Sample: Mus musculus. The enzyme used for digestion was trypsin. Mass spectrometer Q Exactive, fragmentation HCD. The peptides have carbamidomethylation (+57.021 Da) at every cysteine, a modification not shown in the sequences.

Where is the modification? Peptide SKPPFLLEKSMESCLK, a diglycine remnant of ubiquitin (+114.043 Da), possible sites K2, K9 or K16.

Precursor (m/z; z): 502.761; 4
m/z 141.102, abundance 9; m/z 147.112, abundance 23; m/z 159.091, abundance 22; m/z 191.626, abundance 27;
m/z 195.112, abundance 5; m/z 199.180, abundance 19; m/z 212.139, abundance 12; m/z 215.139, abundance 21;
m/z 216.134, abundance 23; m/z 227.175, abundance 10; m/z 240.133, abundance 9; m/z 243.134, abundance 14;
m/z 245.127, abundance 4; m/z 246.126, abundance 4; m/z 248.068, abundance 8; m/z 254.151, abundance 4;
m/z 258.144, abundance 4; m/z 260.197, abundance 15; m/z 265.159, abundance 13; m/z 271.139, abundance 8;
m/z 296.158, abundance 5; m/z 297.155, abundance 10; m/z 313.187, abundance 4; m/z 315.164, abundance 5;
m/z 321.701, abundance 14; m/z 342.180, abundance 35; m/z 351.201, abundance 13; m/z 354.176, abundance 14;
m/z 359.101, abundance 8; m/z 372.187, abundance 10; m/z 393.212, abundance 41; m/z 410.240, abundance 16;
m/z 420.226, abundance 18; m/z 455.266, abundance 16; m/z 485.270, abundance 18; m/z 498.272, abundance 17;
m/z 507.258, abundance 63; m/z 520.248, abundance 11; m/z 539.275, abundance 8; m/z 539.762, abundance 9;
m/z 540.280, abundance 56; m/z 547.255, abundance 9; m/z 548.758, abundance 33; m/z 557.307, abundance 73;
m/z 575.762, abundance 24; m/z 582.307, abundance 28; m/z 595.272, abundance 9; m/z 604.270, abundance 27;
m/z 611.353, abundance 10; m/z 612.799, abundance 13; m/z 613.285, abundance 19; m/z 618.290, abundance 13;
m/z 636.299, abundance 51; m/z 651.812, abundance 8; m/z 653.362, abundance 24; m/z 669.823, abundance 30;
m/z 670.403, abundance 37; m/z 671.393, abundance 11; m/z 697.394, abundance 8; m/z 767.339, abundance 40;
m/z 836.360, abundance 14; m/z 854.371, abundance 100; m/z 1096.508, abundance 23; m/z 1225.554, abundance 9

The modified residue is K9: SKPPFLLEK[+114.0429]SMESCLK. K9, not K2, is consistent with y8²⁺ at 548.758, b5 at 557.307 and y10²⁺ at 669.823. Ion(s) y4 at 507.258, y5 at 636.299 and y7 at 854.371: match for K9, no match for K16.

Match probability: 99%
Marked peaks: 147.11 -> y1, 195.11 -> int. PP, 199.18 -> int. LL-CO, 215.14 -> int. LE-CO, 216.13 -> b2, 227.18 -> int. LL, 243.13 -> int. LE, 245.13 -> y4-H2O²⁺, 248.07 -> int. SC, 260.20 -> y2, 296.16 -> b3-NH3, 313.19 -> b3, 342.18 -> int. PPF, 354.18 -> int. EK[+114.0429]-H2O, 372.19 -> int. EK[+114.0429], 393.21 -> b4-NH3, 410.24 -> b4, 420.23 -> y3, 455.27 -> int. PPFL, 485.27 -> int. LEK[+114.0429], 507.26 -> y4, 540.28 -> b5-NH3, 548.76 -> y8²⁺, 557.31 -> b5, 604.27 -> y9-H2O²⁺, 613.29 -> y9²⁺, 618.29 -> y5-H2O, 636.30 -> y5, 653.36 -> b6-NH3, 669.82 -> y10²⁺, 697.39 -> int. PPFLLE, 767.34 -> y6, 836.36 -> y7-H2O, 854.37 -> y7, 1096.51 -> y8, 1225.55 -> y9